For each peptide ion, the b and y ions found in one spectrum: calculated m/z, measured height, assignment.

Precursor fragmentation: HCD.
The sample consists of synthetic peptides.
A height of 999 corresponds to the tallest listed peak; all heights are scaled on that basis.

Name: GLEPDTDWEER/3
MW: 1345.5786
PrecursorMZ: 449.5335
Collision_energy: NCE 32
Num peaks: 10
171.113 486 b2
175.119 425 y1
300.155 26 b3
304.162 803 y2
310.145 18 y4^2
433.204 999 y3
619.283 934 y4
734.310 131 y5
835.358 22 y6
950.385 25 y7

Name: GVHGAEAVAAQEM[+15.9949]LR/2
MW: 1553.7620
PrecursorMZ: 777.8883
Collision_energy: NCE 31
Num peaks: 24
157.097 9 b2
175.119 101 y1
288.203 34 y2
294.156 624 b3
351.178 292 b4
422.215 295 b5
435.238 35 y3
551.257 283 b6
564.281 27 y4
622.294 277 b7
690.832 74 b14^2
692.340 79 y5
699.843 999 y13^2
721.363 219 b8
763.377 196 y6
792.400 113 b9
834.414 344 y7
863.437 33 b10
933.482 213 y8
991.496 30 b11
1004.519 232 y9
1133.562 195 y10
1204.599 146 y11
1261.620 528 y12

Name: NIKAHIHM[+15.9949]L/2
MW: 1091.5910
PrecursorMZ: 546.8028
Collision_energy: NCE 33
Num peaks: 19
132.102 190 y1
228.134 378 b2
279.137 465 y2
333.673 55 y5^2
339.208 58 b6^2
407.738 358 b7^2
416.196 690 y3
427.266 223 b4
433.239 427 y7^2
481.255 208 b8^2
489.781 148 y8^2
529.280 255 y4
564.325 174 b5
666.339 343 y5
677.409 343 b6
737.376 655 y6
814.468 320 b7
865.471 999 y7
961.504 48 b8

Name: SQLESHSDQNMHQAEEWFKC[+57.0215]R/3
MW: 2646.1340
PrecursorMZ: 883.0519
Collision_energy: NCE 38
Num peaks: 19
175.119 247 y1
216.098 999 b2
329.182 172 b3
335.150 117 y2
463.245 136 y3
610.313 167 y4
695.820 81 y10^2
697.791 36 b12^2
761.821 28 b13^2
769.348 27 b7
796.392 280 y5
818.361 29 y12^2
925.435 222 y6
983.420 44 y15^2
1054.477 231 y7
1125.515 398 y8
1253.573 293 y9
1257.516 87 b11
1390.632 156 y10

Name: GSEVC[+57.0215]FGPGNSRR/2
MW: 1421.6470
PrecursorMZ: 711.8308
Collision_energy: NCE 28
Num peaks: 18
145.061 39 b2
175.119 305 y1
274.103 285 b3
372.199 89 y7^2
373.172 142 b4
418.252 38 y3
445.733 65 y8^2
525.749 123 y9^2
533.202 88 b5
575.283 999 y10^2
639.804 129 y11^2
680.271 94 b6
686.369 83 y6
737.292 62 b7
743.391 138 y7
890.459 84 y8
1050.490 127 y9
1248.543 188 b12

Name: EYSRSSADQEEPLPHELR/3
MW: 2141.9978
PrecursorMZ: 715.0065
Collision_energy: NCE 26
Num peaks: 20
175.119 118 y1
288.203 105 y2
326.182 477 y5^2
431.251 483 y7^2
495.772 49 y8^2
512.720 118 b9^2
577.241 223 b10^2
641.763 222 b11^2
651.357 729 y5
690.289 94 b12^2
746.831 88 b13^2
781.348 42 b7
861.494 999 y7
896.374 216 b8
928.408 122 b16^2
990.537 133 y8
1024.433 125 b9
1119.579 35 y9
1153.476 185 b10
1282.518 303 b11